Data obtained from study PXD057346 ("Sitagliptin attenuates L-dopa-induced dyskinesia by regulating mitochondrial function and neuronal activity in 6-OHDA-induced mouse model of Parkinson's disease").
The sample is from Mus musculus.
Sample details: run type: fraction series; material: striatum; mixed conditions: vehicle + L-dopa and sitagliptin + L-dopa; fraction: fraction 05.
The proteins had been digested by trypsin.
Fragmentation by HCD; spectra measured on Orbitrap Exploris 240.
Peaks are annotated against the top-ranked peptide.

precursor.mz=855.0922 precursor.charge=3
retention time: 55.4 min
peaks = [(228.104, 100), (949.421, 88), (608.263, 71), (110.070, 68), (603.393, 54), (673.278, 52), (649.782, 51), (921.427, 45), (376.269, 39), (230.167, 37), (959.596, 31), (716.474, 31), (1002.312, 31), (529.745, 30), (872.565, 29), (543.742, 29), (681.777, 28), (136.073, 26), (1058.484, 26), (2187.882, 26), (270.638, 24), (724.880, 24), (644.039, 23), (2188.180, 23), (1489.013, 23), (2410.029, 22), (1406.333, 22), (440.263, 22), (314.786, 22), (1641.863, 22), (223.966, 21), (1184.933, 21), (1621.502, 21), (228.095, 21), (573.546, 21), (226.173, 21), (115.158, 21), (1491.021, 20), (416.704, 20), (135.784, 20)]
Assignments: 949.421 b8, 608.263 b10++, 110.070 immonium H, 603.393 y3, 673.278 b6, 921.427 a8, 376.269 y1, 230.167 whole tag, 959.596 y7, 716.474 y4, 872.565 y6, 543.742 b9++, 681.777 b11++, 136.073 immonium Y
Potential peptides:
#1 TREGNDLYHEM(+15.99)IESGVINLK(+229.16) (0.90)
Modified residues: oxidation on M11 and a TMT 6/10/11-plex tag on K20 | Precursor error: -15.7 ppm | Share of listed intensity explained: 47% | Backbone bonds with an ion: 10 of 19 | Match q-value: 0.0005 | Protein's organism: Mus musculus | Neutral mass: 2562.255 Da | Residues whose order the peaks leave open: T1-D6, L7-Y8, I12-E13, G15-V16, N18-L19